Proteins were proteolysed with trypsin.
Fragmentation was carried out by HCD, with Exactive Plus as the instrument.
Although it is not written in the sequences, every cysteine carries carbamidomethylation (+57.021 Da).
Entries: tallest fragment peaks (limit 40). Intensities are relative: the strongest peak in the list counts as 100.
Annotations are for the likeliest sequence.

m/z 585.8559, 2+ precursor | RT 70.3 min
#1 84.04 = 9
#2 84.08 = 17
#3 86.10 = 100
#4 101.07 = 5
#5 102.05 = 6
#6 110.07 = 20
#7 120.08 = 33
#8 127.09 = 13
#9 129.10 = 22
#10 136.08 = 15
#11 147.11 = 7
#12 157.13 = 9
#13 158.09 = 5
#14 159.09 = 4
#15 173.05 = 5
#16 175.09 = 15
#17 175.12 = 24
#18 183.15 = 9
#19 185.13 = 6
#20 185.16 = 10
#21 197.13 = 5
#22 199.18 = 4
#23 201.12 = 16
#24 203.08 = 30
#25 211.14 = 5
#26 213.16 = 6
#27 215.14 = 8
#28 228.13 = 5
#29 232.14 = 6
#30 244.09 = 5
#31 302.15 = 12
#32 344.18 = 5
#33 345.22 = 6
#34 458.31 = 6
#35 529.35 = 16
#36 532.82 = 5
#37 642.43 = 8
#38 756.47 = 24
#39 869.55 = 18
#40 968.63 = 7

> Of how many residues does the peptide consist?
Residue count: 11.

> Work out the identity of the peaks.
175.12 -> y1, 232.14 -> y2, 345.22 -> y3, 458.31 -> y4, 529.35 -> y5, 642.43 -> y6, 756.47 -> y7, 869.55 -> y8, 968.63 -> y9, 203.08 -> b2, 302.15 -> b3, 158.09 -> y1-NH3, 175.09 -> a2, 157.13 -> internal LA-CO, 185.13 -> internal LA, 185.16 -> internal VI-CO, 213.16 -> internal VI, 228.13 -> internal IN, 86.10 -> immonium L/I

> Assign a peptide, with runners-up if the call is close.
AMVINLAILGR
Confidence: near certain, 99%

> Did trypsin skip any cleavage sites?
Zero.

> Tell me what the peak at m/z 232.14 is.
m/z: 232.14 | Ion: y2 | Description: the last 2 residues (GR), charge 1+

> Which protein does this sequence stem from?
Thiamine-monophosphate kinase (thiL, Q2RJB8), residues 134 to 144; the same sequence is also encoded elsewhere (other genes: 1).